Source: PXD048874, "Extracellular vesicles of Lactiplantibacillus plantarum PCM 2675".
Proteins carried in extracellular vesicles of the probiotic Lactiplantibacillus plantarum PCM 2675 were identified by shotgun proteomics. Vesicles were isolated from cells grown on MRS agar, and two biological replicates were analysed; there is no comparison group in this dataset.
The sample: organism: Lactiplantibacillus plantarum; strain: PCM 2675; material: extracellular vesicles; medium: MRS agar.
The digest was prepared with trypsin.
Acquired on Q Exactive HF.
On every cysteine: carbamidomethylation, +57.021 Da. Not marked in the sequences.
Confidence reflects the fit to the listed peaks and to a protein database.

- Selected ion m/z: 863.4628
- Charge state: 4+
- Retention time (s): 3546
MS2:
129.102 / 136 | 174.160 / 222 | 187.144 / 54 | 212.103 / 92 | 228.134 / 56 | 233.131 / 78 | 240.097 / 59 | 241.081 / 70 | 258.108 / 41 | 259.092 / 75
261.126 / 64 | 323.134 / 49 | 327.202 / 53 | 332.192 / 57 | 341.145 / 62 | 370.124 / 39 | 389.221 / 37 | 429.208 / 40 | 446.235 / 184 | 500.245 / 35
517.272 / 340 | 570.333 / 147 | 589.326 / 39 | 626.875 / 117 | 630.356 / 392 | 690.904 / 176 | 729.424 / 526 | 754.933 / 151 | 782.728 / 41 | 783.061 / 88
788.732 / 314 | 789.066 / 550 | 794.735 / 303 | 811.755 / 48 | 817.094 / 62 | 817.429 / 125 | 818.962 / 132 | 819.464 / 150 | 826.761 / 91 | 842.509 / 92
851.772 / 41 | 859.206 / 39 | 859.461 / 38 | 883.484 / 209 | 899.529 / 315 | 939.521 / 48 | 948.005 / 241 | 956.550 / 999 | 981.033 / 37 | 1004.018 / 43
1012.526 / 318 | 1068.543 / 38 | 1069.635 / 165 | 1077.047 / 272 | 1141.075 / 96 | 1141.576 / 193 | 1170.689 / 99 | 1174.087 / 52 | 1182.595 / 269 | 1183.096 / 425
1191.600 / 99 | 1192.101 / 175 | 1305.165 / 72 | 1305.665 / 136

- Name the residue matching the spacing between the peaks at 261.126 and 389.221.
  Observed 128.095, residue mass 128.095, matched to lysine (K).

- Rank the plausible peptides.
  #1 M[Oxidation]LKPLGDRVILQQQEEEEQTIGGIVIANNAK (0.99)

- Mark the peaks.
  - y10, 956.550
- y7, 729.424
- b20-NH3++, 1183.096
- y6, 630.356
- y5, 517.272
- b17++, 1012.526
- y9, 899.529
- b20+++, 794.735
- b18++, 1077.047
- b20-H2O++, 1182.595
- b16++, 948.005
- b15++, 883.484
- b19++ 13C, 1141.576
- y4, 446.235
- b12++, 690.904
- b20++ 13C, 1192.101
- y11, 1069.635
- b13++, 754.933
- b14++ 13C, 819.464
- b10++, 570.333
- b23++ 13C, 1305.665
- y1-H2O, 129.102
- b14++, 818.962
- b11++, 626.875
- y12, 1170.689
- b20++, 1191.600
- b19++, 1141.075
- y8, 842.509
- a2, 233.131
- EE internal, 259.092
- b23++, 1305.165
- EE-H2O internal, 241.081
- b2, 261.126
- QE-H2O internal, 240.097
- y3, 332.192
- IGG internal, 228.134
- GGIV internal, 327.202
- y10-NH3, 939.521
- b17-NH3++, 1004.018
- QE internal, 258.108
- y4-NH3, 429.208
- b15+++, 589.326
- p-NH3++++, 859.206
- b18-NH3++, 1068.543
- p-NH3++++ 13C, 859.461
- b3, 389.221
- y5-NH3, 500.245

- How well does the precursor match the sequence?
  From the calculated m/z, 863.4620, an error of +0.9 ppm follows.

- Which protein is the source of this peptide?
  Co-chaperonin GroES (groES, Q88YM6, Lactiplantibacillus plantarum), residues 1 to 31 (other genes whose proteins hold it: 1).